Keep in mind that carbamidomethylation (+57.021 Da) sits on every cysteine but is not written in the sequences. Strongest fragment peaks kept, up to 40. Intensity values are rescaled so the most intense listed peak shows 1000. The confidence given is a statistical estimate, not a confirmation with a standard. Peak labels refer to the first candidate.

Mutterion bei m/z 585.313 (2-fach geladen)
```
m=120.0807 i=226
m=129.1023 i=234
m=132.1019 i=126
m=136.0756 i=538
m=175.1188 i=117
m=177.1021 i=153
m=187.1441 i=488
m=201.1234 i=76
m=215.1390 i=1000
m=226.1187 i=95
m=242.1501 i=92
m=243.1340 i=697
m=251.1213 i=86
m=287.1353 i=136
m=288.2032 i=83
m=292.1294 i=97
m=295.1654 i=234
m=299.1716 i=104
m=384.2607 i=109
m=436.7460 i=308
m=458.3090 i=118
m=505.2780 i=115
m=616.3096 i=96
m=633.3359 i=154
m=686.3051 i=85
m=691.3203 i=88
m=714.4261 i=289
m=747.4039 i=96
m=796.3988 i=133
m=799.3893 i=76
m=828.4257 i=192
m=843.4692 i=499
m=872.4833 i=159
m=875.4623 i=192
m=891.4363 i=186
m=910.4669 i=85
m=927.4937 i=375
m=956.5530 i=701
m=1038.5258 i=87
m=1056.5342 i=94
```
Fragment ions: 132.10 = y1, 295.17 = y2, 828.43 = y6, 927.49 = y7, 1056.53 = y8, 243.13 = b2, 747.40 = b6, 875.46 = b7, 1038.53 = b8, 910.47 = y7-NH3, 215.14 = a2, 292.13 = YQ internal, 505.28 = VNKY internal, 136.08 = Y immonium
Candidates:
  LEVNKYQYL: confident
Chemical formula: C55H84N12O16 | Theoretical neutral mass: 1168.6128 Da | Intensity explained: 45% | Cleavages seen: 6 of 8 | Source protein: Metalloproteinase inhibitor 3 (TIMP3, P35625) | Residues: 95-103

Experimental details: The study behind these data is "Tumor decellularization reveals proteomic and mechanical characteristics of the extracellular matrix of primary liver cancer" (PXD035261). organism=Homo sapiens. Enzyme: trypsin. The spectra come from Orbitrap Fusion Lumos, and fragmentation was by HCD.